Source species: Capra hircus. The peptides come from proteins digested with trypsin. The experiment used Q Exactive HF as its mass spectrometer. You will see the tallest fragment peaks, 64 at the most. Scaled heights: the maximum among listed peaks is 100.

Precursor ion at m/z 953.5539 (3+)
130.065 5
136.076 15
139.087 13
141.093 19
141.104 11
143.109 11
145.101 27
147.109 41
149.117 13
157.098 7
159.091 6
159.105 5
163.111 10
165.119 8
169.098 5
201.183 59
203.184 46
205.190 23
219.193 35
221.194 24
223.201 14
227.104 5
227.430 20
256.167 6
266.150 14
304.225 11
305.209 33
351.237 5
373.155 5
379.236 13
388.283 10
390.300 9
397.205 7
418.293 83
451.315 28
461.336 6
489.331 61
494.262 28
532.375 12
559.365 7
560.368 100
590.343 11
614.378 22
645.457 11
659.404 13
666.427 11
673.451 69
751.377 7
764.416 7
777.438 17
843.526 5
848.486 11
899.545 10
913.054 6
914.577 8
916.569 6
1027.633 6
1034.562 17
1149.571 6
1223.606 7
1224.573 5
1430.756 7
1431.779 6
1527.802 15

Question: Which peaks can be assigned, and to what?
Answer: b3 (560.368); b1 (418.293); b4 (673.451); b2 (489.331); whole tag (305.209); PPAID internal (494.262); y1 (451.315); y2 (614.378); y3 (777.438); y5 (1034.562); immonium Y (136.076); y10 (1527.802); PPA internal (266.150); PEK(itraq8) internal (659.404); a3 (532.375); b7^2 (666.427); a4 (645.457); y4 (848.486); b6 (899.545); a1 (390.300); y10^2 (764.416); y9 (1430.756); PAID internal (397.205); AAL internal (256.167); y6 (1149.571); immonium W (159.091); b12^2 (913.054); a2 (461.336)

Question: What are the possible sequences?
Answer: (itraq8)-LAALPEK(itraq8)PPAIDWAYYK(itraq8), firm